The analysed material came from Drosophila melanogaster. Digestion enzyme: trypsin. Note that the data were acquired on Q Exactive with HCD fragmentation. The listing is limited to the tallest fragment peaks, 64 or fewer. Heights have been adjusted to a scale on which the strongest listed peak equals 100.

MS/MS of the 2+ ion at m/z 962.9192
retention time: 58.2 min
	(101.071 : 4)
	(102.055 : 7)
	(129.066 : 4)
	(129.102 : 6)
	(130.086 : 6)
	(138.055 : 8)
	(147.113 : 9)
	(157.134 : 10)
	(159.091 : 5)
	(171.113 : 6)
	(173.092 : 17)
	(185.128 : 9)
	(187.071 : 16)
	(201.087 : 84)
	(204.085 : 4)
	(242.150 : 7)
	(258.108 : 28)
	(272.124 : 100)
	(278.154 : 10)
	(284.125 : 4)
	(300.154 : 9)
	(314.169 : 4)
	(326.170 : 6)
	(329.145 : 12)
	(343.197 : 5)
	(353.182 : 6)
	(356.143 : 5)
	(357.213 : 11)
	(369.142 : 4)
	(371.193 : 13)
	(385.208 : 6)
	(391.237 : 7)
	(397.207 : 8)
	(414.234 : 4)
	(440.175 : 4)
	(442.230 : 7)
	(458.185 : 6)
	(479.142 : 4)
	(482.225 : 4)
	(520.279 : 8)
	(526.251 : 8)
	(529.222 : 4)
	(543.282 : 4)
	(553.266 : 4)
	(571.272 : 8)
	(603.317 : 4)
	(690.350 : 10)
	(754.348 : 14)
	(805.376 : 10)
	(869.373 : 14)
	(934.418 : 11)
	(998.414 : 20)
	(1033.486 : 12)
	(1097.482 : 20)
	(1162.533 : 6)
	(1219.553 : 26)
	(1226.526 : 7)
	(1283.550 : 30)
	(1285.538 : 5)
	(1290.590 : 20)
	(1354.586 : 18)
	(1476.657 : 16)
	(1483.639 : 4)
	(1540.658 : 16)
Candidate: AEALGEAGEVEDSM[Oxidation]ELMK (probable, 90%)
Modified residues: oxidation on M14 | Error: -10.5 ppm | Explained intensity: 87% | Backbone bonds with an ion: 15 of 17 | Protein: Putative RNA-binding protein Alsin2 (Alsin2, Q9VVI1) | Protein's organism: Drosophila melanogaster | Measured neutral mass: 1923.824 Da | Stretches of unproven order: A1-E2, S13-M14
Ion assignments:
mz,ion
101.071,AG-CO internal
102.055,imm(E)
129.066,AG internal
129.102,y1-H2O
130.086,y1-NH3
147.113,y1
157.134,AL-CO internal
171.113,LG internal
173.092,a2
185.128,AL internal
187.071,GE internal
201.087,b2
242.150,ALG internal
258.108,GEA internal
272.124,b3
278.154,y2
300.154,LGE internal
314.169,EAL internal
357.213,a4
371.193,EALG internal
385.208,b4
391.237,y3
414.234,a5
442.230,b5
479.142,EDSM[Oxidation] internal
520.279,y4
553.266,b6-H2O
571.272,b6
603.317,y5-CH4SO
690.350,y6-CH4SO
754.348,y6
805.376,y7-CH4SO
869.373,y7
934.418,y8-CH4SO
998.414,y8
1033.486,y9-CH4SO
1097.482,y9
1162.533,y10-CH4SO
1219.553,y11-CH4SO
1226.526,y10
1283.550,y11
1290.590,y12-CH4SO
1354.586,y12
1476.657,y14-CH4SO
1483.639,y13
1540.658,y14